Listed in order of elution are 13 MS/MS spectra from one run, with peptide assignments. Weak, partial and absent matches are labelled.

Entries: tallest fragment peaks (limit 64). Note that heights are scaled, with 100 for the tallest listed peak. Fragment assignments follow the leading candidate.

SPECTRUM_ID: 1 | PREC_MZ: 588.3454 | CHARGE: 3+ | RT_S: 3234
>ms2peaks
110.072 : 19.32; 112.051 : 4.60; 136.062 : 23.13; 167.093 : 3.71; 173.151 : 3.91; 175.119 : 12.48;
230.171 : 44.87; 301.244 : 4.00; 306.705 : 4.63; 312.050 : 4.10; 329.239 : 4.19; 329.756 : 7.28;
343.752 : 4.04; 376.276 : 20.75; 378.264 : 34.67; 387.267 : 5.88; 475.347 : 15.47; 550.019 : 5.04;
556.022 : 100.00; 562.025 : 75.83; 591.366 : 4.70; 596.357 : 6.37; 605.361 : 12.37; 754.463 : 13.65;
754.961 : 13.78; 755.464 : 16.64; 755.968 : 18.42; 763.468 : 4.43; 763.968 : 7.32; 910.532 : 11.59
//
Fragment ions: 110.07: H immonium; 230.17: tag ion; 301.24: a1; 306.71: y3++; 329.24: b1; 343.75: b2++; 376.28: y1; 378.26: b3-H3PO4++; 475.35: y2; 910.53: y7
Candidates, best first:
1. (tmt)-VK(tmt)S(ph)PGSGHVK(tmt), confident

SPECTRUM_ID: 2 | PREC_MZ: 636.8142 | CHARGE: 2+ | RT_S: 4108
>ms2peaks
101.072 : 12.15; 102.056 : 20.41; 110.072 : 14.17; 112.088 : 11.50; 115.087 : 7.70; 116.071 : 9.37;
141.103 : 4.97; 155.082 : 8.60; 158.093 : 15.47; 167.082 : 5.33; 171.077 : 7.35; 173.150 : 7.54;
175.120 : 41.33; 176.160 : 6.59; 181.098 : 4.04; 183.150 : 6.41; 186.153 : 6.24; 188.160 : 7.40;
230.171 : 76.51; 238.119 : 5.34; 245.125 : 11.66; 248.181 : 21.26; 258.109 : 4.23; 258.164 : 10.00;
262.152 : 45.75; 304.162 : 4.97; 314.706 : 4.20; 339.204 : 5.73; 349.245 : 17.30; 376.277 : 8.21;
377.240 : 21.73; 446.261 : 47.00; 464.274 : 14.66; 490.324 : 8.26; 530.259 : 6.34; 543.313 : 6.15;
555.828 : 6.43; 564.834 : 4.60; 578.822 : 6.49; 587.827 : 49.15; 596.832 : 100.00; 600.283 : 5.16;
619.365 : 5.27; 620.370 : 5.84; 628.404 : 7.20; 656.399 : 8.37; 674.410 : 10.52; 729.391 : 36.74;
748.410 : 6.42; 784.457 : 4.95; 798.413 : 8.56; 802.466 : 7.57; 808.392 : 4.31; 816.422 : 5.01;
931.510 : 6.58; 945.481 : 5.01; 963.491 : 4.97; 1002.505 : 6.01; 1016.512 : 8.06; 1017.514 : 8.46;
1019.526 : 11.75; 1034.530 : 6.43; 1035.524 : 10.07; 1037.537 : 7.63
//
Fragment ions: 101.07: Q immonium; 102.06: E immonium; 112.09: R-NH3 immonium; 158.09: y1-NH3; 175.12: y1; 230.17: tag ion; 245.13: y2-NH3; 262.15: y2; 339.20: internal-PIQ; 349.25: a1; 377.24: b1; 446.26: b2-H3PO4; 543.31: b3-H3PO4; 587.83: p-H3PO4++; 656.40: b4-H3PO4; 729.39: y6; 784.46: b5-H3PO4; 798.41: y7-H3PO4
Candidates, best first:
1. (tmt)-FS(ph)PIQESR, confident

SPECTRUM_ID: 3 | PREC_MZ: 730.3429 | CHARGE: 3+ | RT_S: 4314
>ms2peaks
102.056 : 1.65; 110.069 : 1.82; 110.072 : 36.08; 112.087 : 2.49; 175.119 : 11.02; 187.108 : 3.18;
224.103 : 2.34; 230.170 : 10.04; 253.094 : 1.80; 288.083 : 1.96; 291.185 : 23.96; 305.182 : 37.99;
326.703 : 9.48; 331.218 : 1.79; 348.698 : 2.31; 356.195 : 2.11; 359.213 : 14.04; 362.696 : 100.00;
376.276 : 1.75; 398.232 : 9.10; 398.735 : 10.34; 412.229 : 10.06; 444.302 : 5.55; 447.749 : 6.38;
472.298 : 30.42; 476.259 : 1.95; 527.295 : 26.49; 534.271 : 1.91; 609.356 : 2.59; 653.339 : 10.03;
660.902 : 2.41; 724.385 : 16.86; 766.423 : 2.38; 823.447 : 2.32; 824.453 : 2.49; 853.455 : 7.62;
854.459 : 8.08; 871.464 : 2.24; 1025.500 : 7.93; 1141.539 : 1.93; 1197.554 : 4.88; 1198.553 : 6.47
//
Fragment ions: 102.06: E immonium; 110.07: H immonium; 112.09: R-NH3 immonium; 175.12: y1; 230.17: tag ion; 253.09: internal-HD; 288.08: internal-DGD; 305.18: b3++; 331.22: a1; 356.20: y3-NH3; 359.21: b1; 362.70: b4++; 412.23: b5++; 444.30: a2; 447.75: b6++; 472.30: b2; 476.26: b7++; 527.30: y5; 609.36: b3; 653.34: y7-H3PO4; 724.39: b4; 766.42: y8-H3PO4; 823.45: b5; 853.46: y9-H3PO4; 854.46: y9-H3PO4 isotope; 1025.50: y11-H3PO4; 1197.55: y13-H3PO4; 1198.55: y13-H3PO4 isotope
Candidates, best first:
1. (tmt)-EIHDVAGDGDSLGS(ph)PGPTR, confident

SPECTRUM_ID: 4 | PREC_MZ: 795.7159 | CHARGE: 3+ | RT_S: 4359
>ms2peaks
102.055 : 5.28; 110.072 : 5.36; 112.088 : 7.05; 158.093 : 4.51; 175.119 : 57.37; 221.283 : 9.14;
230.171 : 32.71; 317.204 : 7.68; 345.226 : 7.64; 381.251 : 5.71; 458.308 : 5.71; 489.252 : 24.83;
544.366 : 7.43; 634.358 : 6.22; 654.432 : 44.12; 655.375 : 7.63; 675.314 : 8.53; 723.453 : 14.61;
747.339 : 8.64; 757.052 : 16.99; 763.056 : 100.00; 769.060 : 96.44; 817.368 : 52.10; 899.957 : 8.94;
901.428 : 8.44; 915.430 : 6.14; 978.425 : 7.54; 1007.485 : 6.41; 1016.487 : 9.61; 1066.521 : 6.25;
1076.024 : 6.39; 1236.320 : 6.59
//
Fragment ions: 102.06: E immonium; 112.09: R-NH3 immonium; 158.09: y1-NH3; 175.12: y1; 230.17: tag ion; 317.20: b1; 345.23: y3; 381.25: internal-PVLA; 458.31: y4; 489.25: b3; 654.43: y6; 655.38: y14-H3PO4++; 675.31: b5; 723.45: y7-H3PO4; 747.34: b14++; 763.06: p-H3PO4+++; 817.37: b16-H3PO4++; 899.96: y19-H3PO4++; 915.43: b18-H3PO4++; 978.43: b8; 1007.49: b20-H3PO4++
Candidates, best first:
1. (tmt)-SGDGESSEGGSSARAS(ph)PVLAVR, confident

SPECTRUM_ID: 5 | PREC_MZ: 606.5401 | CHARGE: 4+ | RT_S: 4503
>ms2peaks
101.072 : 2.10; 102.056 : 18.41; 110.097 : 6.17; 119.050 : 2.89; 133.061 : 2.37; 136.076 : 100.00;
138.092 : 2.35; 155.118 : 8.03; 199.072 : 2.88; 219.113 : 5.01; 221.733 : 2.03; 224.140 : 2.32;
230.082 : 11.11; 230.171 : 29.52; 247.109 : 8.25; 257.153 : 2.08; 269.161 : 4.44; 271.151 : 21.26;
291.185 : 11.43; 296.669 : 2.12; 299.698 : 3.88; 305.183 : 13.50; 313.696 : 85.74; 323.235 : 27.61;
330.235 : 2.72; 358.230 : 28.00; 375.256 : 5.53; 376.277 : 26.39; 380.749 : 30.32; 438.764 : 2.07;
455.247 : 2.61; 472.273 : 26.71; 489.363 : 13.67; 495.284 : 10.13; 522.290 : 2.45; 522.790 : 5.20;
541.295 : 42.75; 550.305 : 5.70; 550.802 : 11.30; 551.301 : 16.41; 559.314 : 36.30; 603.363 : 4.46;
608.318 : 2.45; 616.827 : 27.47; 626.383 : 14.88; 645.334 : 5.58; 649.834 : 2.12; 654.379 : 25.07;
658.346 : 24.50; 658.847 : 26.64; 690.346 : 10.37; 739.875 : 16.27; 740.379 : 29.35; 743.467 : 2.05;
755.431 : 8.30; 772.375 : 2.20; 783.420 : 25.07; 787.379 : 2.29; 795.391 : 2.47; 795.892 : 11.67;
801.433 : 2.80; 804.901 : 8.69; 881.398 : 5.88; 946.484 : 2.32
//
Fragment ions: 101.07: Q immonium; 102.06: E immonium; 136.08: Y immonium; 230.17: tag ion; 323.24: y3++; 330.24: a1; 358.23: b1; 376.28: y1; 380.75: y4++; 455.25: b2-NH3; 472.27: b2; 489.36: y2; 495.28: y6++; 541.30: b3-H3PO4; 550.31: y7-H2O++; 550.80: y7-NH3++; 559.31: y7++; 608.32: y8-NH3++; 616.83: y8++; 654.38: b4-H3PO4; 658.35: y9-CH4SO++; 658.85: y9-CH4SO++ isotope; 690.35: y9++; 743.47: y4-NH3; 783.42: b5-H3PO4; 881.40: b5; 946.48: b6-H3PO4
Candidates, best first:
1. (tmt)-QNS(ph)LEYM(ox)DQNDDRLK(tmt), confident

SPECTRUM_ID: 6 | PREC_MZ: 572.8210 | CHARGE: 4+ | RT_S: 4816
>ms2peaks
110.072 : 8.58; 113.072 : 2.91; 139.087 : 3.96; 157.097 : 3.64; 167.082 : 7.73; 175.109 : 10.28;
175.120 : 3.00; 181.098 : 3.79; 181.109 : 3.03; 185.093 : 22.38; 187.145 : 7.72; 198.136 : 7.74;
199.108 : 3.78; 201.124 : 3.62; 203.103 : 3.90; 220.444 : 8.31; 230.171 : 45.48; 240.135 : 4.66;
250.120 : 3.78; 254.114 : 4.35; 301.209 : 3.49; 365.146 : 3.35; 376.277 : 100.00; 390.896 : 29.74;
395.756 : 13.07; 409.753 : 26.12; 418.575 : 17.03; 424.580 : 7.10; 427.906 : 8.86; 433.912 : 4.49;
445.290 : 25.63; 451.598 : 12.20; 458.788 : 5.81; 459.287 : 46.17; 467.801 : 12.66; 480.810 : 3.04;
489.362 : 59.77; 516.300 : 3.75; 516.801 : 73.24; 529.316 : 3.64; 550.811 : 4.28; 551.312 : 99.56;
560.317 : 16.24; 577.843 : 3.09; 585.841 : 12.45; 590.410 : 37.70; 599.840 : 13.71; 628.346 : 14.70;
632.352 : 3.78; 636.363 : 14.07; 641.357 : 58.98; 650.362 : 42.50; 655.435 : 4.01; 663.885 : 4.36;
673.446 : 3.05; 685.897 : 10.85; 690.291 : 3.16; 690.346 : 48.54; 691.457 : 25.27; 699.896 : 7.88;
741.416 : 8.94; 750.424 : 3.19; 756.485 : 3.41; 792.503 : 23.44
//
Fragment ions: 175.11: internal-TT-CO; 181.10: internal-PT-H2O; 185.09: internal-TT-H2O; 199.11: internal-PT; 201.12: internal-TV; 203.10: internal-TT; 230.17: tag ion; 301.21: b1; 376.28: y1; 409.75: b3++; 459.29: b4++; 489.36: y2; 516.80: b5++; 551.31: b6-H3PO4++; 590.41: y3; 599.84: b7-H3PO4++; 650.36: b8-H3PO4++; 673.45: y4-H2O; 690.35: b8-H2O++; 691.46: y4; 699.90: b9-H3PO4++; 750.42: b10-H3PO4++; 792.50: y5
Candidates, best first:
1. (tmt)-AC(cam)K(tmt)VDS(ph)PTVTTTLK(tmt), confident

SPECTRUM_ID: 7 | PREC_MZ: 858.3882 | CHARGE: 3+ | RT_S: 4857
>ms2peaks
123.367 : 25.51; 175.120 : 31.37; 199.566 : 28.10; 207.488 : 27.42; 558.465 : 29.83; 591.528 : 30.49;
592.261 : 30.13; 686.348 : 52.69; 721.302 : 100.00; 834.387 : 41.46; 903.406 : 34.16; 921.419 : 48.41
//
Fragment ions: 175.12: y1; 592.26: b3; 686.35: y6; 721.30: b4; 834.39: b5; 903.41: b6-H2O; 921.42: b6
Candidates, best first:
1. (tmt)-SC(cam)DELSPVS(ph)PTQGGYPSEPTR, tentative
2. (tmt)-SC(cam)DELSPVSPTQGGY(ph)PSEPTR, doubtful
3. (tmt)-SC(cam)DELSPVSPT(ph)QGGYPSEPTR, doubtful
The peaks do not settle the modification site.

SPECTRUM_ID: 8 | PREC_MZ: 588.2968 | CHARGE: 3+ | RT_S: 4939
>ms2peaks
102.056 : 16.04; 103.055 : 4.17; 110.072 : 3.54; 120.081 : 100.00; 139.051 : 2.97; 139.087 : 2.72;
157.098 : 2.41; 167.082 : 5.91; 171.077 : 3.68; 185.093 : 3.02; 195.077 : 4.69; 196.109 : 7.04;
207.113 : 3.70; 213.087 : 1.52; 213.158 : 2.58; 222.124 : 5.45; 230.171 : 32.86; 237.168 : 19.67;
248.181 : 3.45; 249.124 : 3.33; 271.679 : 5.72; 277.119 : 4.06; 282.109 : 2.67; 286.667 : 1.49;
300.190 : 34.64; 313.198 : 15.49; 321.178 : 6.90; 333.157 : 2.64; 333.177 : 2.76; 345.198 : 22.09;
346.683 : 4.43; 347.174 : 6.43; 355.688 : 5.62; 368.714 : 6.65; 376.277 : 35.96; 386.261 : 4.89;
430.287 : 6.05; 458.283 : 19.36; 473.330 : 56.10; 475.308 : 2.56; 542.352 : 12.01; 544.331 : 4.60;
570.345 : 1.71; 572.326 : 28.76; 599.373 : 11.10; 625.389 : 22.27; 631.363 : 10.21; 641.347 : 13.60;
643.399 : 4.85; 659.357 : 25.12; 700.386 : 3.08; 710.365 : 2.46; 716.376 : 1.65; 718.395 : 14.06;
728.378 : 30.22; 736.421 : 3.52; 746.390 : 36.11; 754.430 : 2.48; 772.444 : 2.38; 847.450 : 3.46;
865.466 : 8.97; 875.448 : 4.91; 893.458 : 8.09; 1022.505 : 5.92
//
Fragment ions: 102.06: E immonium; 120.08: F immonium; 230.17: tag ion; 237.17: y2++; 249.12: internal-FE-CO; 271.68: y3-H3PO4++; 277.12: internal-FE; 345.20: b1; 376.28: y1; 430.29: a2; 458.28: b2; 473.33: y2; 542.35: y3-H3PO4; 544.33: a3; 572.33: b3; 631.36: a4; 641.35: b4-H2O; 643.40: y4-H3PO4; 659.36: b4; 718.40: a5; 728.38: b5-H2O; 746.39: b5; 772.44: y5-H3PO4; 865.47: a6; 875.45: b6-H2O; 893.46: b6; 1022.51: b7
Candidates, best first:
1. (tmt)-DLNSSFETS(ph)PK(tmt), confident

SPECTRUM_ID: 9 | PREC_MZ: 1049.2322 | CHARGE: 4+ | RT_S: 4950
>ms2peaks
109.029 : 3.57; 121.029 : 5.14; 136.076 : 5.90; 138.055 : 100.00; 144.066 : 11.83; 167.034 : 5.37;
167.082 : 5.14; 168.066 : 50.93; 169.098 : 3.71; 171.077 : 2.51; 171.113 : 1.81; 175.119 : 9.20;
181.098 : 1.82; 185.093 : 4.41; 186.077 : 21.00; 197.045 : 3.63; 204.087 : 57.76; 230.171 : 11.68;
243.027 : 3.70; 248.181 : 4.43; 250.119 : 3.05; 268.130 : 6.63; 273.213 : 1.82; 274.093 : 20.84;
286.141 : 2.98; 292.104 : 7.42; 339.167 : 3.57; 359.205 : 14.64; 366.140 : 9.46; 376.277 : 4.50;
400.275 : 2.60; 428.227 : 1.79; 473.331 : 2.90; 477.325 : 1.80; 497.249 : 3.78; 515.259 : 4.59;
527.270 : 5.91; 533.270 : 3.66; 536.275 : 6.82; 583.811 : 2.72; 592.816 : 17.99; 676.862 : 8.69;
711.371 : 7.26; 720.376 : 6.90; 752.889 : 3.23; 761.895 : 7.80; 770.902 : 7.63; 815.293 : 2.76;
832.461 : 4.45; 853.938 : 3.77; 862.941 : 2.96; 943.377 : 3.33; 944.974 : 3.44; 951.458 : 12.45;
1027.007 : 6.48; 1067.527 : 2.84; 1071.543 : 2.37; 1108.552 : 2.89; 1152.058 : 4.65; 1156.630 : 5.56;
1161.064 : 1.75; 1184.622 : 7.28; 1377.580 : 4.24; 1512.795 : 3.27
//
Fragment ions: 136.08: Y immonium; 175.12: y1; 230.17: tag ion; 268.13: internal-STP-H2O; 286.14: internal-STP; 359.21: y3; 428.23: y4-H3PO4; 515.26: y5-H3PO4; 527.27: b8-H2O++; 536.28: b8++; 583.81: b9-H2O++; 592.82: b9++; 676.86: b11++; 711.37: b12-H2O++; 720.38: b12++; 761.90: b13-H2O++; 770.90: b13++; 815.29: y7; 853.94: b15-H2O++; 862.94: b15++; 1071.54: b8; 1108.55: b20-H2O++; 1152.06: b21-H2O++; 1156.63: a9; 1161.06: b21++; 1184.62: b9; 1377.58: y13-H3PO4
Candidates, best first:
1. (tmt)-SRGEHSSTLPASTPSYTSGTSPTSLSSLEEDSDSS(ph)PSR, leaning
2. (tmt)-SRGEHSSTLPASTPSYTSGTSPTSLSSLEEDS(ph)DSSPSR, doubtful
The peaks do not settle the modification site.

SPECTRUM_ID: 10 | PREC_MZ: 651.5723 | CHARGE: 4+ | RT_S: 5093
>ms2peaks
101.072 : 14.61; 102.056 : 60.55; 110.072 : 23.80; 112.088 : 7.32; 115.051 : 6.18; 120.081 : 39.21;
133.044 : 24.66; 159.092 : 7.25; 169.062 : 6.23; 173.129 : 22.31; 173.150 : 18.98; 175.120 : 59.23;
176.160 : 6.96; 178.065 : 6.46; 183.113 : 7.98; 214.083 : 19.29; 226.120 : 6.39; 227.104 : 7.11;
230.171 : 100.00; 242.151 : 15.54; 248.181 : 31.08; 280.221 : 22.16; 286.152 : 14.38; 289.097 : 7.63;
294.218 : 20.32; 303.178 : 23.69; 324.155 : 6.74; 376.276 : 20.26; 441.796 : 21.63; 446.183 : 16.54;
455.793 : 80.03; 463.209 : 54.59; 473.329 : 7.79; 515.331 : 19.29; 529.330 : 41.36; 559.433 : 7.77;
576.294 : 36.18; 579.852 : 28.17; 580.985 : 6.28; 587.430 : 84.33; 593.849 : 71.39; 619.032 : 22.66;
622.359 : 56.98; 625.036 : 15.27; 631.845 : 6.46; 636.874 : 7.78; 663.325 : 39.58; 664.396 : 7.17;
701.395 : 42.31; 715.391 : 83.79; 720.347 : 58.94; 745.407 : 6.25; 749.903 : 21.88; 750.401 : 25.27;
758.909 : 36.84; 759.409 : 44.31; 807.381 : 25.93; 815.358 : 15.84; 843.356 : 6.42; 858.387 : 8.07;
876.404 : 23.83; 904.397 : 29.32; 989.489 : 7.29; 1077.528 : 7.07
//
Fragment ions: 101.07: Q immonium; 102.06: E immonium; 112.09: R-NH3 immonium; 115.05: internal-GG; 120.08: F immonium; 133.04: C(cam) immonium; 175.12: y1; 227.10: internal-PE; 230.17: tag ion; 286.15: y2-NH3; 289.10: internal-C(cam)Q; 294.22: b1++; 303.18: y2; 324.16: internal-PPE; 446.18: y3-NH3; 455.79: b4++; 463.21: y3; 529.33: b5++; 559.43: a1; 576.29: y4; 587.43: b1; 593.85: b6++; 622.36: b7++; 663.33: y5; 715.39: b9++; 720.35: y6; 749.90: b10-H2O++; 750.40: b10-NH3++; 758.91: b10++; 759.41: b10++ isotope; 807.38: y7; 876.40: y8-H3PO4; 989.49: y9-H3PO4
Candidates, best first:
1. (tmt)-K(tmt)PPEFEGGESLS(ph)SGSLC(cam)QR, fairly confident

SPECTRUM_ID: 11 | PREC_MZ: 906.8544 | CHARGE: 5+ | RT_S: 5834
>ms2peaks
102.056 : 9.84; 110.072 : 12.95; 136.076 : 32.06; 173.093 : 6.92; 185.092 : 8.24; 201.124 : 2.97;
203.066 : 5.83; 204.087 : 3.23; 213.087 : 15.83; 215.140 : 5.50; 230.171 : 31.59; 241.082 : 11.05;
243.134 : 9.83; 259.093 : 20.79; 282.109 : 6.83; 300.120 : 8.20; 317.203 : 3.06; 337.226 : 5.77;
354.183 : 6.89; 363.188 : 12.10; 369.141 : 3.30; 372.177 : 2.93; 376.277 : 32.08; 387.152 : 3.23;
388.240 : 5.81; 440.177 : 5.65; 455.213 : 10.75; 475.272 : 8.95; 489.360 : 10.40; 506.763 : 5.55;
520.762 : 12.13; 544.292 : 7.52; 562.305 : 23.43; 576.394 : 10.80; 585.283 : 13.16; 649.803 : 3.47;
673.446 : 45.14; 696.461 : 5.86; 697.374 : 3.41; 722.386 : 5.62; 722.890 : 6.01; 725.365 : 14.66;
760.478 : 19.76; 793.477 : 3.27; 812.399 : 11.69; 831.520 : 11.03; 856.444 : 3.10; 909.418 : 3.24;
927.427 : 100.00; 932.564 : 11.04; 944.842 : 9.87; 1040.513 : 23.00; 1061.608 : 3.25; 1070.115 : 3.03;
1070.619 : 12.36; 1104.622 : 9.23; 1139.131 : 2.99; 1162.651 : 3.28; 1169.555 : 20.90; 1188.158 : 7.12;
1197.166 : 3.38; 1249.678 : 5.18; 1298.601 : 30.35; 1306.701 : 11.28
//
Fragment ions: 102.06: E immonium; 110.07: H immonium; 136.08: Y immonium; 173.09: internal-AT; 185.09: internal-PS; 201.12: internal-SI; 203.07: internal-SD; 213.09: internal-PD; 215.14: internal-IE-CO; 230.17: tag ion; 241.08: internal-EE-H2O; 243.13: internal-IE; 259.09: internal-EE; 282.11: internal-PDS-H2O; 300.12: internal-PDS; 317.20: b1; 337.23: y4++; 372.18: internal-IEE; 376.28: y1; 387.15: internal-PDSS; 388.24: b2; 475.27: b3; 489.36: y2; 544.29: b4-H2O; 562.31: b4; 576.39: y3; 673.45: y4; 696.46: internal-PK(tmt)LQ; 697.37: a5; 722.39: y12++; 722.89: y12++ isotope; 725.37: b5; 760.48: y5; 812.40: b6; 831.52: y6; 909.42: b7-H2O; 927.43: b7; 932.56: y7; 1040.51: b8; 1061.61: y8; 1070.12: y16++; 1104.62: y17-H3PO4++; 1162.65: y9; 1169.56: b9; 1249.68: y10; 1298.60: b10; 1306.70: y11
Candidates, best first:
1. (tmt)-SASSYSDIEEIATPDSSAPSS(ph)PK(tmt)LQHGSTETASPSIK(tmt), leaning
2. (tmt)-SASSYSDIEEIAT(ph)PDSSAPSSPK(tmt)LQHGSTETASPSIK(tmt), doubtful
3. (tmt)-SASSYSDIEEIATPDS(ph)SAPSSPK(tmt)LQHGSTETASPSIK(tmt), doubtful
4. (tmt)-SASSYSDIEEIATPDSS(ph)APSSPK(tmt)LQHGSTETASPSIK(tmt), doubtful
The peaks do not settle the modification site.

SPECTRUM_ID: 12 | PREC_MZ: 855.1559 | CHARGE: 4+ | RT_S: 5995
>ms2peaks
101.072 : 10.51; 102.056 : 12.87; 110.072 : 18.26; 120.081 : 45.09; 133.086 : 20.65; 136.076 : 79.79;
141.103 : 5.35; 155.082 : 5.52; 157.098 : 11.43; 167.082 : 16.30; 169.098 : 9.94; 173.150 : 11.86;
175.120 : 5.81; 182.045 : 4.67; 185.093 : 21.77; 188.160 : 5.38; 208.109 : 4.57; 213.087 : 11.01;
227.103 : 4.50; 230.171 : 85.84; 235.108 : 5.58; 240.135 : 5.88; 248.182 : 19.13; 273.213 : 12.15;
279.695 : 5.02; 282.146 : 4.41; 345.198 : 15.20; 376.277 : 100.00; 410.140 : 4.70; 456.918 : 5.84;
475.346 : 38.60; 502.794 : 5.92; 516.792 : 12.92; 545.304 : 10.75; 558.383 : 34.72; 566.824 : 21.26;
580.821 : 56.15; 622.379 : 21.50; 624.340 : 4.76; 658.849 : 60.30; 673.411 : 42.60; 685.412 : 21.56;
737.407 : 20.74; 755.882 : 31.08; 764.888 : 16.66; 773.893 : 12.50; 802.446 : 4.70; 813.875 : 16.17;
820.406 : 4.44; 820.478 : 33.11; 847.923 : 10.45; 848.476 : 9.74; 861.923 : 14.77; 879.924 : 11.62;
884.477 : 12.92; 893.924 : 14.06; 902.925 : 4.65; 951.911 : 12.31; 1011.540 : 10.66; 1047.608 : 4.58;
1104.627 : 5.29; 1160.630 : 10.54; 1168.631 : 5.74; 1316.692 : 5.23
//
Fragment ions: 102.06: E immonium; 120.08: F immonium; 136.08: Y immonium; 157.10: internal-PS-CO; 167.08: internal-PS-H2O; 185.09: internal-PS; 213.09: internal-PD; 227.10: internal-EP; 230.17: tag ion; 345.20: b1; 376.28: y1; 410.14: internal-FDM(ox); 475.35: y2; 516.79: b5++; 545.30: b6++; 558.38: y3-CH4SO; 580.82: b7++; 622.38: y3; 624.34: b8++; 658.85: b9-H3PO4++; 673.41: y4-CH4SO; 737.41: y4; 764.89: b11-H3PO4++; 813.88: b11++; 820.48: y5-CH4SO; 884.48: y5; 902.93: b13-H3PO4++; 951.91: b13++; 1047.61: y8-CH4SO; 1104.63: y9-CH4SO; 1160.63: b7; 1168.63: y9; 1316.69: b9-H3PO4
Candidates, best first:
1. (tmt)-DSENK(tmt)GASS(ph)PDM(ox)EPSYGGGLFDM(ox)VK(tmt), fairly confident

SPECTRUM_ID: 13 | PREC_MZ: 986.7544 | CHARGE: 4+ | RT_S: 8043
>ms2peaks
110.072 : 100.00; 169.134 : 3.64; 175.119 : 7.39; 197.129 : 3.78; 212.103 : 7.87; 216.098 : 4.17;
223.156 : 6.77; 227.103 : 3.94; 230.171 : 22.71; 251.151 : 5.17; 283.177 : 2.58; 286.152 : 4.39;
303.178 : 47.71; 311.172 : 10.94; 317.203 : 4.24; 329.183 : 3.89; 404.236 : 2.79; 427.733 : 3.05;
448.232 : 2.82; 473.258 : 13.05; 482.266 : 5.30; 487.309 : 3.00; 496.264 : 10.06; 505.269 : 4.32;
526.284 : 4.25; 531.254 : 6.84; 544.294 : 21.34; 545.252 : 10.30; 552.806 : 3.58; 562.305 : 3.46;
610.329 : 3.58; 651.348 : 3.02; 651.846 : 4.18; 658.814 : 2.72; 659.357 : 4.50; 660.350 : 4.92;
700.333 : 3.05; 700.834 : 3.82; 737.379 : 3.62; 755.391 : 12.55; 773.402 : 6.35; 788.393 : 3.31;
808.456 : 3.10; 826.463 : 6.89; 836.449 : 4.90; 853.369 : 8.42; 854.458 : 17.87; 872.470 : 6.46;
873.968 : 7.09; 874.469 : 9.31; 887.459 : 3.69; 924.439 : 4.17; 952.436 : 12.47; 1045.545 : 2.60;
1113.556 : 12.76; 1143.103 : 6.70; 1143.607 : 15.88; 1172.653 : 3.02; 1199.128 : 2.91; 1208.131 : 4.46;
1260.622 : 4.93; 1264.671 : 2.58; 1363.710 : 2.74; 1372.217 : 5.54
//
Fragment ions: 110.07: H immonium; 169.13: internal-PV-CO; 175.12: y1; 197.13: internal-PV; 212.10: internal-PN; 216.10: internal-NT; 223.16: internal-HI-CO; 227.10: internal-EP; 230.17: tag ion; 251.15: internal-HI; 286.15: y2-NH3; 303.18: y2; 311.17: internal-PNV; 317.20: b1; 329.18: internal-INT; 404.24: b2; 448.23: internal-PNVH; 473.26: b3-H3PO4; 487.31: internal-EK(tmt); 496.26: b8-H3PO4++; 544.29: b4-H3PO4; 545.25: b8++; 552.81: b9-H3PO4++; 658.81: b10++; 660.35: b11-H3PO4++; 700.33: b11-H2O++; 700.83: b11-H2O++ isotope; 755.39: b6-H3PO4; 788.39: y6; 853.37: b6; 854.46: b7-H3PO4; 873.97: y12++; 874.47: y12++ isotope; 887.46: y7; 924.44: a7; 952.44: b7; 1113.56: y9; 1143.10: y17++; 1143.61: y17++ isotope; 1260.62: y10
Candidates, best first:
1. (tmt)-SSS(ph)APNVHINTIEPVNIDEK(tmt)FPEVELQDQR, fairly confident

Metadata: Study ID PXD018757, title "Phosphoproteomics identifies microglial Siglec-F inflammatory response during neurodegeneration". Species sampled: Mus musculus. Protease used: trypsin. Spectra were acquired by HCD fragmentation.